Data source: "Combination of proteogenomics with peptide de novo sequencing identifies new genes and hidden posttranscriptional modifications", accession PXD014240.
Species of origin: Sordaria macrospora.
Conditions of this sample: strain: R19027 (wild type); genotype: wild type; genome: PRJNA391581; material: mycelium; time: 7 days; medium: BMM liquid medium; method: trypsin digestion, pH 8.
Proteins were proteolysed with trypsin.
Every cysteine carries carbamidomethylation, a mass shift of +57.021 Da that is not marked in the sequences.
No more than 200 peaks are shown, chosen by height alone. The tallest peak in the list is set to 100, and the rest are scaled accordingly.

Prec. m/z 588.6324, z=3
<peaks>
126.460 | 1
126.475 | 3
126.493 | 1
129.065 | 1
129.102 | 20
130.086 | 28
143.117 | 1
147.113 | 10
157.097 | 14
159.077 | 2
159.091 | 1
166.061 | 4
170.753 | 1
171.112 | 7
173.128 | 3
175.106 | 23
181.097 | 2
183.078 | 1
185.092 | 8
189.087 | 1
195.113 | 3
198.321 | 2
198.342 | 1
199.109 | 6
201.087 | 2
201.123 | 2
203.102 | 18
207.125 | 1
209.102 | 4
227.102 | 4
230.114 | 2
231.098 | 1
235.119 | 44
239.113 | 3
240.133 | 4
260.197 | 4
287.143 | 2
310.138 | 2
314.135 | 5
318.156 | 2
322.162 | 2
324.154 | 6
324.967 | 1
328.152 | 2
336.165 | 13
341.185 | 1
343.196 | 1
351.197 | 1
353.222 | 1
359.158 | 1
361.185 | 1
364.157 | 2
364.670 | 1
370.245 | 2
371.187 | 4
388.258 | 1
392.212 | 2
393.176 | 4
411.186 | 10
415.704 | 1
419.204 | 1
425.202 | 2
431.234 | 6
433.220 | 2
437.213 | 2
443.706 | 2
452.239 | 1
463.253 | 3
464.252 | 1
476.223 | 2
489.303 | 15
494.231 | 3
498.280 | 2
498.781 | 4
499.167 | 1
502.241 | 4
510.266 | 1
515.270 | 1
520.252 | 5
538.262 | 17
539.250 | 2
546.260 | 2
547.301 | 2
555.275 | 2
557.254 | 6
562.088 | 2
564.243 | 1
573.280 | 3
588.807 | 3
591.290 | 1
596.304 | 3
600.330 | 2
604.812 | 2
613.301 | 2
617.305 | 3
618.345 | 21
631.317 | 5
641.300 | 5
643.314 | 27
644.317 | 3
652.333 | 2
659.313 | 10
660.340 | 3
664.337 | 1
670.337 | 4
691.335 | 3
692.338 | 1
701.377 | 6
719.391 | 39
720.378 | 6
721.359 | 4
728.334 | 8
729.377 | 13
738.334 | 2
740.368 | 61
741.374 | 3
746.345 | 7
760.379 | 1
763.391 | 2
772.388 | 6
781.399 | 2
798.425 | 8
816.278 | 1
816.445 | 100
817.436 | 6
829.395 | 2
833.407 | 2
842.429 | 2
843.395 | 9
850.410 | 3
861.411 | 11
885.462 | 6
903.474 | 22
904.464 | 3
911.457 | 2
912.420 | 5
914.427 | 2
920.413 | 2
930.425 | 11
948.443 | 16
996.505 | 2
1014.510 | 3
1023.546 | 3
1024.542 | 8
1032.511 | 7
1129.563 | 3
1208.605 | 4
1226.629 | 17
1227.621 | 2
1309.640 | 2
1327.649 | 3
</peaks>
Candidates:
1) TTPHTPPESPTETQIK	99%
Modified residues: none
Error: +0.9 ppm
Share of listed intensity explained: 64%
Backbone bonds with an ion: 13 of 15
From protein: HAD-superfamily hydrolase (SMACR_05609, A0A8S8ZQK8)
Taxon: Sordaria macrospora
Order taken from the database: P3-H4
Peak identities: y1+ 147.113; y2+ 260.197; y3+ 388.258; y4+ 489.303; y5+ 618.345; y6+ 719.391; y7+ 816.445; y8+ 903.474; y8++ 452.239; y9+ 1032.511; y10+ 1129.563; y11+ 1226.629; y12++ 664.337; y14++ 781.399; b2+ 203.102; b4+ 437.213; b5+ 538.262; b6++ 318.156; b8+ 861.411; b9+ 948.443; y1-H2O+ 129.102; y1-NH3+ 130.086; y3-H2O+ 370.245; y5-H2O+ 600.330; y6-H2O+ 701.377; y6-H2O++ 351.197; y7-H2O+ 798.425; y8-H2O+ 885.462; y9-H2O+ 1014.510; y11-H2O+ 1208.605; y11-H2O++ 604.812; y14-H2O++ 772.388; b2-H2O+ 185.092; b4-H2O+ 419.204; b5-H2O+ 520.252; b6-H2O+ 617.305; b8-H2O+ 843.395; b9-H2O+ 930.425; a2+ 175.106; a5+ 510.266; int. TP-CO 171.112; int. TP-H2O 181.097; int. PP 195.113; int. TP 199.109; int. PH-CO 207.125; int. PE 227.102; int. TQ 230.114; int. TE 231.098; int. PH 235.119; int. HT 239.113; int. PTE-H2O 310.138; int. PES 314.135; int. PPE 324.154; int. PTE 328.152; int. TPH 336.165; int. TQI 343.196; int. ETQ 359.158; int. PPES 411.186; int. TPPE 425.202; int. PHTP 433.220; int. PTETQ 557.254; int. PHTPPE 659.313; int. PTETQI 670.337